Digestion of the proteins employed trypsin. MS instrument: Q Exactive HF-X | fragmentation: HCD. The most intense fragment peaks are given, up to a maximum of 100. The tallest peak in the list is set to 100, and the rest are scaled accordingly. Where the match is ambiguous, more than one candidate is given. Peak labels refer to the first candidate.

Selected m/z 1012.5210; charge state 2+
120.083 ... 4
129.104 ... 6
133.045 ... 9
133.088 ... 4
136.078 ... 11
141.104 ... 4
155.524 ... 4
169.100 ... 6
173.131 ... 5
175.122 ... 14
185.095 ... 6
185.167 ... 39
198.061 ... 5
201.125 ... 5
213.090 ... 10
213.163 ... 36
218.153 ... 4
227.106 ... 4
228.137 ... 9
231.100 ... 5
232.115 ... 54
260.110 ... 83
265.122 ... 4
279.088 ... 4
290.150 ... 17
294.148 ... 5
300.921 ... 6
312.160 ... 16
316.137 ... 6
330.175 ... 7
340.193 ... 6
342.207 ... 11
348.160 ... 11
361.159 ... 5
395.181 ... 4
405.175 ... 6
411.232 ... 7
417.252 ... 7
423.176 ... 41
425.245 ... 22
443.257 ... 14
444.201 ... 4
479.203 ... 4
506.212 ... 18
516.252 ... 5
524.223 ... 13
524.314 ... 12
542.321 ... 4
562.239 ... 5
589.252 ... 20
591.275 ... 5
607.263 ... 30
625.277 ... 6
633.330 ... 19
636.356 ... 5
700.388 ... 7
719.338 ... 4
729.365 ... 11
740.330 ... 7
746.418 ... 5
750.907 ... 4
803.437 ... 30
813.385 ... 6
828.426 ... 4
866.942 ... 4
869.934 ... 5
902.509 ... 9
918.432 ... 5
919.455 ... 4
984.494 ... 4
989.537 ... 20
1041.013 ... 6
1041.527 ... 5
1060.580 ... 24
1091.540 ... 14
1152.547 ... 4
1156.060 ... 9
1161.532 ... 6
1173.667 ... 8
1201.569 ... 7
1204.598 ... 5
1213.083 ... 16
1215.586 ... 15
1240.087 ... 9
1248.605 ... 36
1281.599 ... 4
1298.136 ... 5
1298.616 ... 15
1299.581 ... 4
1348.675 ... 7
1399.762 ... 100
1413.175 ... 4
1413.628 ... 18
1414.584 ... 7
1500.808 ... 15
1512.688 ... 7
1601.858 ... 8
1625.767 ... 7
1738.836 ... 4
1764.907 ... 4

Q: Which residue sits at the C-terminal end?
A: That is lysine (K).

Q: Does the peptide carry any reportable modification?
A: Yes, report carbamidomethylation on C1.

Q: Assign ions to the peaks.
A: [(218.153, "y2"), (417.252, "y4"), (633.330, "y6"), (746.418, "y7"), (803.437, "y8"), (902.509, "y9"), (989.537, "y10"), (1060.580, "y11"), (1173.667, "y12"), (1399.762, "y14"), (700.388, "y14(2+)"), (1500.808, "y15"), (750.907, "y15(2+)"), (1601.858, "y16"), (1764.907, "y17"), (260.110, "b2"), (423.176, "b3"), (524.223, "b4"), (625.277, "b5"), (129.104, "y1-H2O"), (201.125, "y2-NH3"), (506.212, "b4-H2O"), (607.263, "b5-H2O"), (133.045, "a1"), (232.115, "a2"), (395.181, "a3"), (227.106, "int PE"), (265.122, "int YT"), (340.193, "int PEI"), (411.232, "int PEIA"), (136.078, "Imm-Y")]

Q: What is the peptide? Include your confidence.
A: {"C[Carbamidomethyl]VYTTPEIASVGISEAQAK": "99%"}
Probable co-eluting peptide: LVETVANETNEVILVDHNEAQQSVDDR (3+, m/z 1013.18): y1 175.122, b2 213.163, y2 290.150, b3 342.207, y3 405.175, b4 443.257, y6 719.338, y10 1161.532, y12 1413.628, y13 1512.688, y14 1625.767